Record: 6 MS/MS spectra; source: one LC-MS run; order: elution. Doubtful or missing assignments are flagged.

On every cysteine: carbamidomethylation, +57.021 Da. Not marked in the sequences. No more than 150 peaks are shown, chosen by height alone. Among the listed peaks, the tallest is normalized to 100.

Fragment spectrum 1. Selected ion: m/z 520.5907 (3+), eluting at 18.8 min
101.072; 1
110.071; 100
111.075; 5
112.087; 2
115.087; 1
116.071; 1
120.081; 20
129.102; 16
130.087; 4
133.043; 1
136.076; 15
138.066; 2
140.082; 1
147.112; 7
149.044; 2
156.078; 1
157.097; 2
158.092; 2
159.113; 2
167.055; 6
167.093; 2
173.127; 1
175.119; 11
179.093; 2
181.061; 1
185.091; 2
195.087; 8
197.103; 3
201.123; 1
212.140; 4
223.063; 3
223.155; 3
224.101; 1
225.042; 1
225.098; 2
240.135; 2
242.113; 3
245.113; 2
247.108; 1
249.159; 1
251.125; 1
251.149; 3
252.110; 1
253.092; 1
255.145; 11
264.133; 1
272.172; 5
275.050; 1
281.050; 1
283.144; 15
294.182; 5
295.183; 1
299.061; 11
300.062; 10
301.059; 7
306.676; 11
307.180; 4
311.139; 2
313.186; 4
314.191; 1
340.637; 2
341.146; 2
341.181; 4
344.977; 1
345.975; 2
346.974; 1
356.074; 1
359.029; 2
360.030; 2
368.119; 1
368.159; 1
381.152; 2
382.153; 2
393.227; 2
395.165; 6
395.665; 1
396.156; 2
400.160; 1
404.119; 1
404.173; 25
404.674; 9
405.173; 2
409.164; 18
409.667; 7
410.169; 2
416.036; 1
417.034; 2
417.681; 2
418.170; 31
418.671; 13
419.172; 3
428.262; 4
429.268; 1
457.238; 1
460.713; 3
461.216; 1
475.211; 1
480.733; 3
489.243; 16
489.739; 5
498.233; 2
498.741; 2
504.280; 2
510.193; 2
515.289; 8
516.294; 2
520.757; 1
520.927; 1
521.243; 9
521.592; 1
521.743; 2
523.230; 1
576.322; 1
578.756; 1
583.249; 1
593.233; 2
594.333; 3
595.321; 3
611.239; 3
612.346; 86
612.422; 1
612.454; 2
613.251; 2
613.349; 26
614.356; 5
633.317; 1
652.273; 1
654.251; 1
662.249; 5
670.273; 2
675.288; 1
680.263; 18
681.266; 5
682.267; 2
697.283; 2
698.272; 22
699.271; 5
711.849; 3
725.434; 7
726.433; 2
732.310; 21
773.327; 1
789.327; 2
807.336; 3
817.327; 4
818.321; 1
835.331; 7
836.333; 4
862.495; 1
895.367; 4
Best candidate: HGGEQ[+0.9840]TSHIPSGVPR
Reliability: high
Lower-ranked matches: none in contention
Molecular formula: C65H102N22O23
Bonds covered: 13 of 14
Order not shown by the fragments: G12-V13
Peak assignments: 110.071 imm(H), 111.075 imm(H) 13C, 112.087 imm(R-17), 129.102 GV-28 internal, 157.097 GV internal, 158.092 y1-17, 167.093 a2, 175.119 y1, 185.091 PS internal, 195.087 b2, 197.103 SH-28 internal, 223.155 HI-28 internal, 224.101 PSG-18 internal, 225.098 SH internal, 242.113 PSG internal, 251.149 HI internal, 252.110 b3, 255.145 y2-17, 272.172 y2, 306.676 y6^2+, 307.180 y6^2+ 13C, 340.637 b7-18^2+, 341.181 PSGV internal, 381.152 b4, 409.164 b8-18^2+, 409.667 b8-18^2+ 13C, 410.169 b8-18^2+ 13C2, 418.170 b8^2+, 418.671 b8^2+ 13C, 419.172 b8^2+ 13C2, 428.262 y4, 429.268 y4 13C, 510.193 b5, 515.289 y5, 516.294 y5 13C, 523.230 b10^2+, 583.249 a6, 593.233 b6-18, 594.333 y6-18, 595.321 y6-17, 611.239 b6, 612.346 y6, 680.263 b7-18, 681.266 b7-18 13C, 682.267 b7-18 13C2, 698.272 b7, 699.271 b7 13C, 711.849 y14^2+, 725.434 y7, 726.433 y7 13C, 807.336 a8, 817.327 b8-18, 835.331 b8, 836.333 b8 13C, 862.495 y8

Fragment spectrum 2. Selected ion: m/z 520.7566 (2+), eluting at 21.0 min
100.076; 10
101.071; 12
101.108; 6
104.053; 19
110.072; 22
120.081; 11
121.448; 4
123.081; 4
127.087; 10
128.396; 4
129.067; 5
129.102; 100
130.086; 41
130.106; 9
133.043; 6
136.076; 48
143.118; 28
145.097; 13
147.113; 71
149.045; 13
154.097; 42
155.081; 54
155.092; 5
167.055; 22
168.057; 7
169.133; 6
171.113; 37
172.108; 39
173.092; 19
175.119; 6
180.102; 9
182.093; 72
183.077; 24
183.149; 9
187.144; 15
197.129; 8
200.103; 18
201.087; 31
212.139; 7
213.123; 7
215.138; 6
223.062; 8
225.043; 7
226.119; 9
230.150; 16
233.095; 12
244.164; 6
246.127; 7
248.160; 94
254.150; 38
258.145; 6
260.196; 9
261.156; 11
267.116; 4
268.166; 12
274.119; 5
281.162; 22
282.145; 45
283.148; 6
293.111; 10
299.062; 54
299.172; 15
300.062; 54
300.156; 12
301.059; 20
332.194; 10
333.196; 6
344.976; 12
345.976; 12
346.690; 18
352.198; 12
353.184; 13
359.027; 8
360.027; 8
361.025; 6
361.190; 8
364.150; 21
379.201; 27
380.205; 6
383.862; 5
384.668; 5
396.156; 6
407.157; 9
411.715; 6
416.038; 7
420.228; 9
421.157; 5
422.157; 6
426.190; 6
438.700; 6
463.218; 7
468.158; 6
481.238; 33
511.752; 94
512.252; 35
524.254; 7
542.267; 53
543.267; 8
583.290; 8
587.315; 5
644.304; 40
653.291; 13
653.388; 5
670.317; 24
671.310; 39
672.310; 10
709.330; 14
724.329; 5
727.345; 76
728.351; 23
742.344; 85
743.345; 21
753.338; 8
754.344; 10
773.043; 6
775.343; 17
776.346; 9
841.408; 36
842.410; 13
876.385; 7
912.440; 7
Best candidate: QAVAEYMTK
Reliability: high
Lower-ranked matches: none in contention
Molecular formula: C45H73N11O15S
Bonds covered: 8 of 8
Order not shown by the fragments: none
Peak assignments: 101.071 a1, 101.108 imm(K), 104.053 imm(M), 129.102 y1-18, 130.086 y1-17, 130.106 y1-18 13C, 136.076 imm(Y), 143.118 AV-28 internal, 147.113 y1, 171.113 AV internal, 172.108 a2, 173.092 AE-28 internal, 182.093 b2-18, 183.077 b2-17, 200.103 b2, 201.087 AE internal, 230.150 y2-18, 233.095 MT internal, 248.160 y2, 281.162 b3-18, 282.145 b3-17, 283.148 b3-17 13C, 293.111 EY internal, 299.172 b3, 300.156 VAE internal, 352.198 b4-18, 353.184 b4-17, 361.190 y3-18, 364.150 AEY internal, 379.201 y3, 380.205 y3 13C, 396.156 YMT internal, 463.218 VAEY internal, 481.238 b5-18, 511.752 precursor-18^2+, 512.252 precursor-18^2+ 13C, 524.254 y4-18, 542.267 y4, 543.267 y4 13C, 644.304 b6-18, 653.291 y5-18, 671.310 y5, 672.310 y5 13C, 724.329 y6-18, 742.344 y6, 743.345 y6 13C, 775.343 b7-18, 776.346 b7-18 13C, 841.408 y7, 842.410 y7 13C, 876.385 b8-18, 912.440 y8

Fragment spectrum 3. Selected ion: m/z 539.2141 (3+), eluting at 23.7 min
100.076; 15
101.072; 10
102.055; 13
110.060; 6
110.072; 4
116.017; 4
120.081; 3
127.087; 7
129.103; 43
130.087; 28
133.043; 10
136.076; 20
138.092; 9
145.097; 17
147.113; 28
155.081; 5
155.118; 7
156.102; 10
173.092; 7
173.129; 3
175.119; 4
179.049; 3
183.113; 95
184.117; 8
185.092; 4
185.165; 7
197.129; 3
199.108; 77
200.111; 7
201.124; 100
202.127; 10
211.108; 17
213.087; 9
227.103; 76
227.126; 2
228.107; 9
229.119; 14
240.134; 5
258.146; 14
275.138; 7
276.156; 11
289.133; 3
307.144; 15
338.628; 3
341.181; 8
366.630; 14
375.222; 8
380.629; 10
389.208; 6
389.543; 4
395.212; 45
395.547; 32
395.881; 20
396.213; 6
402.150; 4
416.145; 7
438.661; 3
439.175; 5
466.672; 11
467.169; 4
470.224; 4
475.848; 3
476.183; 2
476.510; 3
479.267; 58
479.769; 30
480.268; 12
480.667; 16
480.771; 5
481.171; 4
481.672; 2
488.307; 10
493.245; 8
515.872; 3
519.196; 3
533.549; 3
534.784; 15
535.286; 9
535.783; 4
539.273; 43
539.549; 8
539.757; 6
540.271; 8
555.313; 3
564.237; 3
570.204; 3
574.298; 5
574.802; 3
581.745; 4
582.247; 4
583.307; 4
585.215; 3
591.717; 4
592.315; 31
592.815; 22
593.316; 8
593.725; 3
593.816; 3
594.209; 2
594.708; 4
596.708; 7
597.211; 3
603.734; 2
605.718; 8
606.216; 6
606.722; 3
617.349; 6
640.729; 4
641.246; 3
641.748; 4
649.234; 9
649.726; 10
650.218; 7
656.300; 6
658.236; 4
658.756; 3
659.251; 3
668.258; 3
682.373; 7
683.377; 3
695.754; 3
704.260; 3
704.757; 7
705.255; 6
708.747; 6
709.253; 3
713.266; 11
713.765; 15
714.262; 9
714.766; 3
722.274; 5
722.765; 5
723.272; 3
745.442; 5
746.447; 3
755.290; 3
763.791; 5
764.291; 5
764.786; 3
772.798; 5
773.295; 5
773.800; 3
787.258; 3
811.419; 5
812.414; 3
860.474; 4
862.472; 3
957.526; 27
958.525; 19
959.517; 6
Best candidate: ATQEYEAEYSVCK, carrying a calcium ion in place of two protons (+37.947 Da) at an undetermined site
Reliability: fairly high
Lower-ranked matches: none in contention
Taxon: Salmo salar
Peak assignments: 101.072 imm(Q), 102.055 imm(E), 129.103 y1-18, 130.087 y1-17, 133.043 imm(C(cam)), 136.076 imm(Y), 145.097 a2, 147.113 y1, 155.081 b2-18, 173.092 b2, 289.133 y2-18, 307.144 y2, 493.245 y4, 585.215 y9-17^2+, 593.725 y9^2+, 649.234 y10-18^2+, 649.726 y10-17^2+, 656.300 y5, 713.266 y11-18^2+, 713.765 y11-17^2+, 714.262 y11-17^2+ 13C, 714.766 y11-17^2+ 13C2, 722.274 y11^2+, 763.791 y12-18^2+, 764.291 y12-17^2+, 764.786 y12-17^2+ 13C, 772.798 y12^2+, 773.295 y12^2+ 13C, 773.800 y12^2+ 13C2

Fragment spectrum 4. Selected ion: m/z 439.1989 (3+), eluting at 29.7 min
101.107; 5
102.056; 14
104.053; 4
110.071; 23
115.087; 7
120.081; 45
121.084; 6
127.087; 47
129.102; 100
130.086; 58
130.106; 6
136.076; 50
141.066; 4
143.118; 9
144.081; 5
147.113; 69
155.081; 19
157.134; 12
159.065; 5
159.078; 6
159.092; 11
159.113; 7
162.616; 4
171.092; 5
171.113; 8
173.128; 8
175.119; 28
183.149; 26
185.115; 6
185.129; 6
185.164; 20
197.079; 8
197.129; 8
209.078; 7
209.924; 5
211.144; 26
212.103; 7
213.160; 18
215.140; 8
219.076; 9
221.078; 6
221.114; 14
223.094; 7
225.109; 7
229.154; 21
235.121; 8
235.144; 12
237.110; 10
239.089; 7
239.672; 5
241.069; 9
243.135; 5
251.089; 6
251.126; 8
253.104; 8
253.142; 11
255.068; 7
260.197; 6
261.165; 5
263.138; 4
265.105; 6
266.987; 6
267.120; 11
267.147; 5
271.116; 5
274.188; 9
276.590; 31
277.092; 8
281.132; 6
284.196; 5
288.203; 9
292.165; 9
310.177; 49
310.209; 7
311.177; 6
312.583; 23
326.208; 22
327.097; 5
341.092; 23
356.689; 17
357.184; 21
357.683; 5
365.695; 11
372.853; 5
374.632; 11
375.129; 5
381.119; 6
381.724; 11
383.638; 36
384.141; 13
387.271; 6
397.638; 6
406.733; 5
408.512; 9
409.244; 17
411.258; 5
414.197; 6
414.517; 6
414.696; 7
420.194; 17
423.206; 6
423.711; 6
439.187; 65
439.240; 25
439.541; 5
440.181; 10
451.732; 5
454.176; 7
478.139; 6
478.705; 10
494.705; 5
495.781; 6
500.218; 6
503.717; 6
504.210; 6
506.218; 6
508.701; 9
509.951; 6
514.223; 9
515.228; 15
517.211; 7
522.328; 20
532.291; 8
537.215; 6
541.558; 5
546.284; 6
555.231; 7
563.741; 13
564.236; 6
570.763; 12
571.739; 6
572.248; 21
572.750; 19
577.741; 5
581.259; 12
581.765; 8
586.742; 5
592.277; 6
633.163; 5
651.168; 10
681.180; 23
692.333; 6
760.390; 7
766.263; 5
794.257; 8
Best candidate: not identified

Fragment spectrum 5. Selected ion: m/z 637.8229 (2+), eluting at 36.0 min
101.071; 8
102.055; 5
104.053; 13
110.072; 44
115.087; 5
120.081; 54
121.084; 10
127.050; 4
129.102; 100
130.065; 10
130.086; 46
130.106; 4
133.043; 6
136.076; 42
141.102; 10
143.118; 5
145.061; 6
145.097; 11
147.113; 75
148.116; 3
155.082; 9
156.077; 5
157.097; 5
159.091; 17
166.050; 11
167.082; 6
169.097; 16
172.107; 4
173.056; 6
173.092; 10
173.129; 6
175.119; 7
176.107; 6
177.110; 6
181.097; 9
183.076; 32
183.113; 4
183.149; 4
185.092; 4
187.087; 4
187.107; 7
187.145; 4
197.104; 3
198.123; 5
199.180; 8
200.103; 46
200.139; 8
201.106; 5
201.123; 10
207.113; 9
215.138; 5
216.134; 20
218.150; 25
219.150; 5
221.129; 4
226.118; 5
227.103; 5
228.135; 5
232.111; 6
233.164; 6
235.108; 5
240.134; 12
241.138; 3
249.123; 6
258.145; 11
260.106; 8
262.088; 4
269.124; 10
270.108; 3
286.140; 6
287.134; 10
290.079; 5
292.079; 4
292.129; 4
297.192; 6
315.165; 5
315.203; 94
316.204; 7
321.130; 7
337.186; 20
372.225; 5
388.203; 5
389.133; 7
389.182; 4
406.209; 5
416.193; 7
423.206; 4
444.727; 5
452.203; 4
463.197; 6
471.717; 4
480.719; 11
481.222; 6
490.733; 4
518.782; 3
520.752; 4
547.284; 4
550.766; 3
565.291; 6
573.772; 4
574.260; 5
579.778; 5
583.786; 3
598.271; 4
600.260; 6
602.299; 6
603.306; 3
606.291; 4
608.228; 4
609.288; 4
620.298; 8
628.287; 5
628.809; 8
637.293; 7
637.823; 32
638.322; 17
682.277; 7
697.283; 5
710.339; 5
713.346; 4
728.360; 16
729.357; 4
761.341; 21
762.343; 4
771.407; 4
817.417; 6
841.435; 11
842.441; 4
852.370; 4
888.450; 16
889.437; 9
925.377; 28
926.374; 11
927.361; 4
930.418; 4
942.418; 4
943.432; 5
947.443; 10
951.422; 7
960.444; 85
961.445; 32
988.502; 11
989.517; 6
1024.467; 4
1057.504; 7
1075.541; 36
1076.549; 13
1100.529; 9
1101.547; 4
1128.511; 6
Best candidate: AQSFIYIDPAK + a sodium ion in place of a proton (+21.982 Da) (site open)
Reliability: fairly high
Lower-ranked matches: none in contention
Taxon: Salmo salar
Peak assignments: 101.071 imm(Q), 120.081 imm(F), 121.084 imm(F) 13C, 129.102 y1-18, 130.086 y1-17, 130.106 y1-18 13C, 136.076 imm(Y), 141.102 PA-28 internal, 147.113 y1, 148.116 y1 13C, 169.097 PA internal, 172.107 a2, 183.076 b2-17, 200.103 b2, 200.139 y2-18, 201.106 b2 13C, 201.123 y2-17, 207.113 SF-28 internal, 218.150 y2, 235.108 SF internal, 269.124 b3-18, 270.108 b3-17, 287.134 b3, 297.192 y3-18, 315.203 y3, 316.204 y3 13C, 416.193 b4-18, 452.203 y4, 547.284 b5, 565.291 y5, 602.299 y10^2+, 628.809 precursor-18^2+, 637.823 precursor^2+, 638.322 precursor^2+ 13C, 710.339 b6, 728.360 y6, 841.435 y7, 842.441 y7 13C, 942.418 b8-18, 943.432 b8-17, 960.444 b8, 961.445 b8 13C, 988.502 y8, 1057.504 b9, 1075.541 y9, 1076.549 y9 13C, 1100.529 a10, 1128.511 b10

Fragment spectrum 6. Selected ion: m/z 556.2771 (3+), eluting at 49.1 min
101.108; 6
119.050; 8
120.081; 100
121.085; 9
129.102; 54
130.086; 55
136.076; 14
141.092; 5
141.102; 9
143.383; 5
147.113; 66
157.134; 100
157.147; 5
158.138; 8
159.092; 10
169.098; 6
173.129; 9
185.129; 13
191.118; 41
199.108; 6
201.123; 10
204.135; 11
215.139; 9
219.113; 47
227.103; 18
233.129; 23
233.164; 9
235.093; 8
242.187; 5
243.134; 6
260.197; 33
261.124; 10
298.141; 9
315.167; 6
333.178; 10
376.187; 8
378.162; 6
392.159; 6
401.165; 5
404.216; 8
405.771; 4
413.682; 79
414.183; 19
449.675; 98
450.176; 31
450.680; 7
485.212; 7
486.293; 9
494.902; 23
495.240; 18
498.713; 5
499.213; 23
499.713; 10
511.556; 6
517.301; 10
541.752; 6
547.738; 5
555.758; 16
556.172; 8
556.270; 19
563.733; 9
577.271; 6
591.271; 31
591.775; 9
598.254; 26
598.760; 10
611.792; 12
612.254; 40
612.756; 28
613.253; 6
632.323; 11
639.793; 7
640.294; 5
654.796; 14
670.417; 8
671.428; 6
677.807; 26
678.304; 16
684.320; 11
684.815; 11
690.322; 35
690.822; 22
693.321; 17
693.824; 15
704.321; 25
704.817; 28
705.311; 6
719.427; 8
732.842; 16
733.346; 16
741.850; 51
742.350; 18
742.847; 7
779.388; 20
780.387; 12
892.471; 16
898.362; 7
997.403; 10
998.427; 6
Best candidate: ALPYWNDVIAPEIK + a calcium ion in place of two protons (+37.947 Da) (site open)
Reliability: fairly high
Lower-ranked matches: none in contention
Peak assignments: 101.108 imm(K), 129.102 y1-18, 130.086 y1-17, 136.076 imm(Y), 147.113 y1, 157.134 a2, 158.138 a2 13C, 159.092 imm(W), 185.129 b2, 242.187 y2-18, 260.197 y2, 298.141 APE internal, 486.293 y4, 494.902 y12^3+, 495.240 y12^3+ 13C, 611.792 y10^2+, 670.417 y6, 684.320 y11-18^2+, 684.815 y11-17^2+, 693.321 y11^2+, 693.824 y11^2+ 13C, 732.842 y12-18^2+, 733.346 y12-18^2+ 13C, 741.850 y12^2+, 742.350 y12^2+ 13C, 742.847 y12^2+ 13C2, 997.403 b8

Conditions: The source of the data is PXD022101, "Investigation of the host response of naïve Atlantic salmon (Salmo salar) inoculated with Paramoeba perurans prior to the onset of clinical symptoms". The specimen is from Salmo salar. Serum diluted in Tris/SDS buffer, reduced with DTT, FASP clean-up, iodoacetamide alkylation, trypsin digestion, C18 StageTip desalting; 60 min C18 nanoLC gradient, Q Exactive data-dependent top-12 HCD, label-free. Conditions of this sample: material: blood serum. The protease used was trypsin. Measured on Q Exactive (HCD).